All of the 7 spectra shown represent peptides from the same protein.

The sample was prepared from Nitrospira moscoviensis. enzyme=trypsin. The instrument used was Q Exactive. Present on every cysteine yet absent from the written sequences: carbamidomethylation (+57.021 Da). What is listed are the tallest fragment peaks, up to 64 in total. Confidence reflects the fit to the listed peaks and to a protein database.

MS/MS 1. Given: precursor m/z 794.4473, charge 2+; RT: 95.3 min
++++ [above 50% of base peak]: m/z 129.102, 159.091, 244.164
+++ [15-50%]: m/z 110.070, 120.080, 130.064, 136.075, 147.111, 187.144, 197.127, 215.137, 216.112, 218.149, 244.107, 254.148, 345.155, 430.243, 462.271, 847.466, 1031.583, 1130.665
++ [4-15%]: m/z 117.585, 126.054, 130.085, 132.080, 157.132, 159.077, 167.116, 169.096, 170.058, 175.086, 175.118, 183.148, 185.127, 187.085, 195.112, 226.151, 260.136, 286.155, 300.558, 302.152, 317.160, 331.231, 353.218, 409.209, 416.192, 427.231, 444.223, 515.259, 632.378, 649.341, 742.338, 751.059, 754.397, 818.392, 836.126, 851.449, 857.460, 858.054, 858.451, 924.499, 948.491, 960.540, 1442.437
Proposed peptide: ITGWVALTNGLMLAK
Match confidence: 99%
Fragment assignments: 129.102 y1-H2O | 130.085 y1-NH3 | 147.111 y1 | 159.091 W immonium | 187.144 a2 | 197.127 b2-H2O | 215.137 b2 | 218.149 y2 | 244.164 a3 | 254.148 b3-H2O | 302.152 int GLM | 331.231 y3 | 345.155 int TGW | 416.192 int NGLM | 444.223 int TGWV | 462.271 y4 | 632.378 y6 | 847.466 y8 | 960.540 y9 | 1031.583 y10

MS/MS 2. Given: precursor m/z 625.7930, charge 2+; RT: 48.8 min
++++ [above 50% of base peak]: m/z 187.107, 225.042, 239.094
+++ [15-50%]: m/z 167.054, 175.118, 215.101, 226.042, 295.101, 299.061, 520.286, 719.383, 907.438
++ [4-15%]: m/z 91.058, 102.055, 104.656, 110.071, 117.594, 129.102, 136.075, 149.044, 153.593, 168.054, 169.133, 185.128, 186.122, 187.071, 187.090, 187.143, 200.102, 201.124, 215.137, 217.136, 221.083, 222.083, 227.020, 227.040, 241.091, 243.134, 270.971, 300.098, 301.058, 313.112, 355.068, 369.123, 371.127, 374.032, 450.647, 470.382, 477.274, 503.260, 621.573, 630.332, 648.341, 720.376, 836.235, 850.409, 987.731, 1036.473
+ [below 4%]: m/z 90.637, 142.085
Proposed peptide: DVEGMAQPTFR
Match confidence: 99%
Fragment assignments: 102.055 E immonium | 175.118 y1 | 187.107 a2 | 215.101 b2 | 503.260 y4-NH3 | 520.286 y4 | 630.332 y5-H2O | 648.341 y5 | 719.383 y6 | 850.409 y7 | 907.438 y8 | 1036.473 y9

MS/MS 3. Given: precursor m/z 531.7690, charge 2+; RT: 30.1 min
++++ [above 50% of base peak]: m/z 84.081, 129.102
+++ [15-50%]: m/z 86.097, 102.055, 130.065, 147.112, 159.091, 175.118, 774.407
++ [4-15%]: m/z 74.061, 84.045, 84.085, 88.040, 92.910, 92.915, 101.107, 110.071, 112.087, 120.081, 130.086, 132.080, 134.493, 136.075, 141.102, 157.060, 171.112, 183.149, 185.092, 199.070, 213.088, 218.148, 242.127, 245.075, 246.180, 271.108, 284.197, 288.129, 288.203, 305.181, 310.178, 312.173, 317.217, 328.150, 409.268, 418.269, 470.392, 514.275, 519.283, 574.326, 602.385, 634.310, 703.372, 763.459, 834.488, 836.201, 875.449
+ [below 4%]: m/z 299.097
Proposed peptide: ESDEALLSAK
Match confidence: 99%
Fragment assignments: 84.045 E-H2O immonium | 84.081 K-NH3 immonium | 86.097 L/I immonium | 88.040 D immonium | 101.107 K immonium | 102.055 a1 | 129.102 y1-H2O | 130.086 y1-NH3 | 147.112 y1 | 199.070 b2-H2O | 218.148 y2 | 305.181 y3 | 418.269 y4 | 602.385 y6

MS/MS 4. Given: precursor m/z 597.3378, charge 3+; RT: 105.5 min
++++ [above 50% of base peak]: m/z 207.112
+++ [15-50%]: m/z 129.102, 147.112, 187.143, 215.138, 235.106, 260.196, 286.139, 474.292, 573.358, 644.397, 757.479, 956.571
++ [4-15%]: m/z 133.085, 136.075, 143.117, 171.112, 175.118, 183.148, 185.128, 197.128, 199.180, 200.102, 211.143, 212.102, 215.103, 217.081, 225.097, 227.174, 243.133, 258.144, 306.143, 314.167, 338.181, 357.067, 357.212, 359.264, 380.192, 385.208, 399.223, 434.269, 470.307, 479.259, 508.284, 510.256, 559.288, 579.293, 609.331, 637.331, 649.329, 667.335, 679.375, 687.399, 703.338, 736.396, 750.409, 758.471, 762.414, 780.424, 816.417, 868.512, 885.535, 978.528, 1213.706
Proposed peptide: SFATGLSGLAQLAVDVLK
Match confidence: 99%
Fragment assignments: 129.102 y1-H2O | 143.117 int GL-CO | 147.112 y1 | 171.112 int GL | 185.128 int LA | 200.102 int AQ | 207.112 a2 | 215.103 int VD | 235.106 b2 | 258.144 int GLS | 260.196 y2 | 286.139 int AVD | 306.143 b3 | 314.167 int VDV | 359.264 y3 | 385.208 int AVDV | 399.223 int LAVD | 434.269 y8-H2O++ | 474.292 y4 | 559.288 b6-H2O | 573.358 y5 | 644.397 y6 | 703.338 b8-H2O | 757.479 y7 | 816.417 b9-H2O | 868.512 y8-NH3 | 885.535 y8 | 956.571 y9 | 1213.706 y12

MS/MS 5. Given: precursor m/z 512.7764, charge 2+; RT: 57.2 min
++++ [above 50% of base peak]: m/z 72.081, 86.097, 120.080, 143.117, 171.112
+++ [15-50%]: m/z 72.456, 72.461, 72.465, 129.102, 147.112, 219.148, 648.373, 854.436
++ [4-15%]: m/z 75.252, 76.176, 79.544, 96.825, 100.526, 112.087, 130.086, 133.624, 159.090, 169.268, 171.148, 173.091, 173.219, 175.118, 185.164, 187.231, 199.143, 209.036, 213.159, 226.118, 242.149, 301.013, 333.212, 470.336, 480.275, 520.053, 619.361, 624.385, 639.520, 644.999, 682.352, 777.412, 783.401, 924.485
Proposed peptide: GLATAMFSVK
Match confidence: 99%
Fragment assignments: 72.081 V immonium | 86.097 L/I immonium | 120.080 F immonium | 129.102 y1-H2O | 130.086 y1-NH3 | 143.117 a2 | 147.112 y1 | 171.112 b2 | 173.091 int AT | 242.149 b3 | 333.212 y3 | 480.275 y4 | 682.352 y6 | 783.401 y7 | 854.436 y8

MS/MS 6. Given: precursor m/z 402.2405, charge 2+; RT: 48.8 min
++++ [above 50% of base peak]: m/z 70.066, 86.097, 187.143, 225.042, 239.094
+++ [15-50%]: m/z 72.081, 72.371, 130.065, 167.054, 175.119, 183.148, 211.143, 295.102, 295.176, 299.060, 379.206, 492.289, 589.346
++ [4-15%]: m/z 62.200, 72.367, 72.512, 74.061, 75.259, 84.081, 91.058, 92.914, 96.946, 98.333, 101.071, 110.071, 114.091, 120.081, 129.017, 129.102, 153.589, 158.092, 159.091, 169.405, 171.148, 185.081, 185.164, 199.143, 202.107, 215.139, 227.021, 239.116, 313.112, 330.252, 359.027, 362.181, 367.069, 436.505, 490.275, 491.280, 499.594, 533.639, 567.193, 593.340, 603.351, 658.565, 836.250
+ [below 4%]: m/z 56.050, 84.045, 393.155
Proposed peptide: TIPLFGR
Match confidence: 95%
Fragment assignments: 70.066 P immonium | 74.061 a1 | 86.097 L/I immonium | 120.081 F immonium | 158.092 y1-NH3 | 175.119 y1 | 187.143 a2 | 215.139 b2 | 295.176 y5++ | 362.181 y3-NH3 | 379.206 y3 | 492.289 y4 | 589.346 y5

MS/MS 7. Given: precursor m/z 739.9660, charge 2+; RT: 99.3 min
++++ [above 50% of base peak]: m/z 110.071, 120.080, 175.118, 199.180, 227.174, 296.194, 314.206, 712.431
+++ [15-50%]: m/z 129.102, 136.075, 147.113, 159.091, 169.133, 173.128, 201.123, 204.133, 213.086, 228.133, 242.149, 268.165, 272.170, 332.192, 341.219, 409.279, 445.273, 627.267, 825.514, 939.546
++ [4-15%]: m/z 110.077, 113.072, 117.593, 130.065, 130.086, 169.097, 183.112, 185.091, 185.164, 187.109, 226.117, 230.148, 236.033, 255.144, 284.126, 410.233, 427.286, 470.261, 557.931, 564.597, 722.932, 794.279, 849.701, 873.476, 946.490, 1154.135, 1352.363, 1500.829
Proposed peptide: IISLLNLPAVLQGK
Match confidence: 99%
Fragment assignments: 129.102 y1-H2O | 130.086 y1-NH3 | 147.113 y1 | 187.109 y2-NH3 | 199.180 a2 | 204.133 y2 | 227.174 b2 | 268.165 int PAV | 296.194 b3-H2O | 314.206 b3 | 332.192 y3 | 341.219 int LLN | 409.279 b4-H2O | 427.286 b4 | 445.273 y4 | 712.431 y7 | 825.514 y8

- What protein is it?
  YhdP central domain-containing protein (NITMOv2_3250, A0A0K2GFA7).

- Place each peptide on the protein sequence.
  ESDEALLSAK (76-85), DVEGMAQPTFR (473-483), ITGWVALTNGLMLAK (719-733), IISLLNLPAVLQGK (951-964), TIPLFGR (1033-1039), GLATAMFSVK (1047-1056), SFATGLSGLAQLAVDVLK (1071-1088).

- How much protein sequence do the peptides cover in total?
  covered=85; length=1119 residues; coverage=8%